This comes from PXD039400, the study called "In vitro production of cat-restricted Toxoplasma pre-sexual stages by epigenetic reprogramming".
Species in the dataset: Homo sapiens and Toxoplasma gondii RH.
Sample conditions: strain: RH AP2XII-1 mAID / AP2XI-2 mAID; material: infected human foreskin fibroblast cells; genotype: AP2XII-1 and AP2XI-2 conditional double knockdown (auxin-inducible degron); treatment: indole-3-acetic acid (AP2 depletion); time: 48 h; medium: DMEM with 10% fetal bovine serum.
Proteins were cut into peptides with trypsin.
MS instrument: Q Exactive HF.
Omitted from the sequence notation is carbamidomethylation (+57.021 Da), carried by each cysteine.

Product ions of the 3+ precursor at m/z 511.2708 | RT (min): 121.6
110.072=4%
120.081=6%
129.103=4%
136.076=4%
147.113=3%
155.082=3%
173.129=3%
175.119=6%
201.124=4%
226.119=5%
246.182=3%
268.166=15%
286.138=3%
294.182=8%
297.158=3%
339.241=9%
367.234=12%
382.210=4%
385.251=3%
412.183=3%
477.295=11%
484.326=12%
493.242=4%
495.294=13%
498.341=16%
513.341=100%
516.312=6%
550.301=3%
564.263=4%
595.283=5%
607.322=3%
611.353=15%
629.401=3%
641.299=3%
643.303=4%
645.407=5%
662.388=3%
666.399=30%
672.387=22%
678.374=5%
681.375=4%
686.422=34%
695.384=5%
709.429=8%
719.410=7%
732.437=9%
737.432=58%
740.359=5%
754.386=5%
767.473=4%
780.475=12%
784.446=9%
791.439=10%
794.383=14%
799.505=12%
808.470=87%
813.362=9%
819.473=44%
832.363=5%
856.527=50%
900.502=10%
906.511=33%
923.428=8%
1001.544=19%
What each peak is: 147.113 (y1 +K), 294.182 (y2 +F), 268.166 (y4++ +QI), 672.387 (y5 +H), 900.502 (y7 +DL), 1001.544 (y8 +T), 129.103 (y1-H2O), 382.210 (b4-H2O), 110.072 (Imm-H), 120.081 (Imm-F)
Possible sequences:
  IAQSMTDLHQIFK	probable
Modified residues: none
Elemental formula: C68H110N18O20S
Calculated monoisotopic mass: 1530.7864 Da
Cleavages seen: 6 of 12